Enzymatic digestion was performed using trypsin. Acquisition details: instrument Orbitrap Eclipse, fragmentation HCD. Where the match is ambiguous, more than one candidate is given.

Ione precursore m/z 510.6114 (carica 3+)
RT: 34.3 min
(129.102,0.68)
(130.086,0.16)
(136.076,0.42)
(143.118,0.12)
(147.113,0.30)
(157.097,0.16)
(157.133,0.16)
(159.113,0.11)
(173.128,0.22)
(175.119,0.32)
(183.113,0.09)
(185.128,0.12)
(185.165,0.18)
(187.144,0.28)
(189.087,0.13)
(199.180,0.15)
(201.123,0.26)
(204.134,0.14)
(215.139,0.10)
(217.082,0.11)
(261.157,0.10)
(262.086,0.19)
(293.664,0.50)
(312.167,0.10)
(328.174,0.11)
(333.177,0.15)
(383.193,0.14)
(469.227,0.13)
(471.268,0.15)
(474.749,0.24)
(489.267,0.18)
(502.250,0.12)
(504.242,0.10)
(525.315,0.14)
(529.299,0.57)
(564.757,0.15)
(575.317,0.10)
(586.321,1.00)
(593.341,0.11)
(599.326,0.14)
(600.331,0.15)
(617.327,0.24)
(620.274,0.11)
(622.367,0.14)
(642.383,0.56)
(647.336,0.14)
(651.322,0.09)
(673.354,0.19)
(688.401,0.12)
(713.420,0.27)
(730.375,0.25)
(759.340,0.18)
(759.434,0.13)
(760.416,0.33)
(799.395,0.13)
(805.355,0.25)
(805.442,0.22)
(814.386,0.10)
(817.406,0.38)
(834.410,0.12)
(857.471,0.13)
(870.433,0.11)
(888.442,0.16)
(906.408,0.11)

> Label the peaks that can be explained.
y1-H2O: 129.102
y1-NH3: 130.086
y1: 147.113
internal GV: 157.097
internal IA-CO: 157.133
internal IA: 185.128
internal TD-CO: 189.087
y2: 204.134
internal TD: 217.082
y6²⁺: 293.664
y7-H2O²⁺: 328.174
y3: 333.177
internal PGVE: 383.193
y5: 489.267
b5: 529.299
y6: 586.321
b13²⁺: 599.326
b6: 642.383
y7: 673.354
b7: 713.420
y8: 730.375
y9-H2O: 799.395
y9: 817.406
b9: 857.471
y10-H2O: 870.433
y10: 888.442

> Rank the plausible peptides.
KTDIALASGSPGVEGK
Probability: 99%

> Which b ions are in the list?
b5, b6, b7, b9 and b13.